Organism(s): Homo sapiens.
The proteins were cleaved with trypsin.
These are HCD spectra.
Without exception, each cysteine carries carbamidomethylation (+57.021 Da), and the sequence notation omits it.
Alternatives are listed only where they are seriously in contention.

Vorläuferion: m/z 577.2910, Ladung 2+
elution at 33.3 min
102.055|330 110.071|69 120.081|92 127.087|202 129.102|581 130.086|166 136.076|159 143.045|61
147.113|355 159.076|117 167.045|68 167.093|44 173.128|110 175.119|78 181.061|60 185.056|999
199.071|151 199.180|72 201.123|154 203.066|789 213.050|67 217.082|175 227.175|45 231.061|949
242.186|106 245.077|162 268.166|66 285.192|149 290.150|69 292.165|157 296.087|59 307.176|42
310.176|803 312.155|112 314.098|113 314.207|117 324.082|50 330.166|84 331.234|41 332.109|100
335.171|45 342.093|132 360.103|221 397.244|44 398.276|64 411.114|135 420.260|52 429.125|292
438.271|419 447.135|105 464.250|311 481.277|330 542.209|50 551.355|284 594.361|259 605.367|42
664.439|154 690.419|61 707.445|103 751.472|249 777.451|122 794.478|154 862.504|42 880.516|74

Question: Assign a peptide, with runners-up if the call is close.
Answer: DDESLRKYK
Reliability: 90%

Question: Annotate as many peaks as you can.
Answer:
102.055  imm(E)
129.102  y1-H2O
130.086  y1-NH3
136.076  imm(Y)
147.113  y1
173.128  SL-CO internal
199.071  ES-H2O internal
201.123  SL internal
203.066  a2
213.050  b2-H2O
217.082  ES internal
231.061  b2
245.077  DE internal
292.165  y2-H2O
310.176  y2
312.155  ESL-H2O internal
330.166  ESL internal
332.109  a3
342.093  b3-H2O
360.103  b3
420.260  y3-H2O
429.125  b4-H2O
438.271  y3
447.135  b4
542.209  b5-H2O

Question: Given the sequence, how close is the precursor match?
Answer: The expected m/z is 577.2960, making the error -8.7 ppm.

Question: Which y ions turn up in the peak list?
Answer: y1, y2 and y3.

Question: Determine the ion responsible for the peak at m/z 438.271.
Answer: m/z 438.271, ion y3, the last 3 residues (KYK), charge 1+.